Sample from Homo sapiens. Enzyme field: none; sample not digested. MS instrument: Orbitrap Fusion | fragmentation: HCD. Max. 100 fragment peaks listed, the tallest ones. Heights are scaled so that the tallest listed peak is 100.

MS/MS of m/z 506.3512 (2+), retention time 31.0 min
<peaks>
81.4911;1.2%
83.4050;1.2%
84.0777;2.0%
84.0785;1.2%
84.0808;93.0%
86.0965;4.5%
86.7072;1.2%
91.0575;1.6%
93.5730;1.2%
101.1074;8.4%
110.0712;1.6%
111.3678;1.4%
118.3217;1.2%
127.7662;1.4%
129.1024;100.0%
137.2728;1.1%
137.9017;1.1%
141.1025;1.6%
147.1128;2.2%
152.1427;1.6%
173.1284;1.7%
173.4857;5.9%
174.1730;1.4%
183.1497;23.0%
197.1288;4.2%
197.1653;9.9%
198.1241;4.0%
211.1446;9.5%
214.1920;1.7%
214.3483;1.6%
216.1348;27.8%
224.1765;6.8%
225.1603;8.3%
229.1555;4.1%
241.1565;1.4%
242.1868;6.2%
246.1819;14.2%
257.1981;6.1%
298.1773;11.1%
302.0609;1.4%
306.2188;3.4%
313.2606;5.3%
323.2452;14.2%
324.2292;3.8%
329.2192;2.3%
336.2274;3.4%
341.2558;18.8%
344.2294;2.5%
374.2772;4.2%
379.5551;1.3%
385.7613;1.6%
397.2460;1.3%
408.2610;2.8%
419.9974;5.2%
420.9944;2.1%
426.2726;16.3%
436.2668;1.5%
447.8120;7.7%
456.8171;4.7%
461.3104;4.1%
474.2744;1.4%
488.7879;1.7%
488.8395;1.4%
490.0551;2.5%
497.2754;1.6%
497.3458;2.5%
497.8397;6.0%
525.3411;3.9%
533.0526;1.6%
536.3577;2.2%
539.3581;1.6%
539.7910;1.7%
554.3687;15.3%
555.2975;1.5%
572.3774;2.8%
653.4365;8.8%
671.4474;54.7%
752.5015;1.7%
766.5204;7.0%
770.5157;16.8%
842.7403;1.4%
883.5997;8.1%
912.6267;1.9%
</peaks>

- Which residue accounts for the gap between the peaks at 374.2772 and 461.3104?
  Between the peaks lies a gap of 87.0332, matching serine (S), for which the residue mass is 87.0320.

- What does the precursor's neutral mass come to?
  Take the m/z, subtract 1.00728, multiply what remains by 2, and you get 1010.688 Da.

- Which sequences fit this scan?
  KLVPLSKKV
How sure: 99%

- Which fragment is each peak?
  [(84.0808, "imm K-NH3"), (86.0965, "imm L/I"), (101.1074, "a1"), (211.1446, "b4-NH3²⁺"), (214.1920, "a2"), (224.1765, "b2-H2O"), (225.1603, "b2-NH3"), (229.1555, "y2-NH3"), (242.1868, "b2"), (246.1819, "y2"), (298.1773, "int. PLS"), (313.2606, "a3"), (323.2452, "b3-H2O"), (324.2292, "b3-NH3"), (329.2192, "int. LSK"), (336.2274, "y6²⁺"), (341.2558, "b3"), (344.2294, "int. SKK"), (374.2772, "y3"), (385.7613, "y7²⁺"), (397.2460, "int. VPLS"), (426.2726, "int. PLSK"), (447.8120, "b8²⁺"), (461.3104, "y4"), (497.3458, "prec-H2O²⁺"), (497.8397, "prec-NH3²⁺"), (554.3687, "int. PLSKK"), (653.4365, "y6-H2O"), (671.4474, "y6"), (752.5015, "y7-H2O"), (766.5204, "b7"), (770.5157, "y7"), (883.5997, "y8")]

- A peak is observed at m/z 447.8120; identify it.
  That's b8²⁺ at m/z 447.8120, in other words the first 8 residues (KLVPLSKK), charge 2+.

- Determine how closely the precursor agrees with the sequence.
  Referenced to the computed m/z of 506.3499, the error is +2.6 ppm.

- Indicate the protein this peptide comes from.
  Protein MAK16 homolog (MAK16, Q9BXY0), residues 133 to 141.

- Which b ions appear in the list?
  b2, b3, b7 and b8.